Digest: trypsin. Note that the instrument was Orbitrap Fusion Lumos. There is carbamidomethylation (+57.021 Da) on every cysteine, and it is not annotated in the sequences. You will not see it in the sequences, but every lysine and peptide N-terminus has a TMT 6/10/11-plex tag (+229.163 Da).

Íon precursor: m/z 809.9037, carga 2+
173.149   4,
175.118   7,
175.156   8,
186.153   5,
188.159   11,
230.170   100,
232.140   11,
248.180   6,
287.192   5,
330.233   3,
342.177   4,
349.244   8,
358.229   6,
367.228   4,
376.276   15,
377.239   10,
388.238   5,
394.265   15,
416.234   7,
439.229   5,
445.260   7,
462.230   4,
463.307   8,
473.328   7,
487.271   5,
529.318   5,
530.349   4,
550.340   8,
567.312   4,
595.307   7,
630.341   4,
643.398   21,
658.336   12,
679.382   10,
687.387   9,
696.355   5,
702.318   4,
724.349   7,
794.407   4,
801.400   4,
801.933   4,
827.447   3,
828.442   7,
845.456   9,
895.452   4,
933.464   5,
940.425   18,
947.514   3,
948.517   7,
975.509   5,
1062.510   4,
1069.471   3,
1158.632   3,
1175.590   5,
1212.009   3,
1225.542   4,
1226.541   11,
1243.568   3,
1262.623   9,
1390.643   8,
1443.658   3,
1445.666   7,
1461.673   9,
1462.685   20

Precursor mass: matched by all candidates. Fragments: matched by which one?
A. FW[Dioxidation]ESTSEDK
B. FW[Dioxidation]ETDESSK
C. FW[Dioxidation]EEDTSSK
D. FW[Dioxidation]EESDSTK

Candidate B. Matched ions (b and y): 5 for A, 11 for B, 8 for C and 7 for D.

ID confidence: 90%
Matched peaks: cleaved tag at 230.170, a1 at 349.244, y1 at 376.276, b1 at 377.239, y6-H2O++ at 439.229, y2 at 463.307, y3 at 550.340, a2 at 567.312, b2 at 595.307, y4 at 679.382, a3 at 696.355, b3 at 724.349, y5 at 794.407, y6 at 895.452, b5 at 940.425, b6 at 1069.471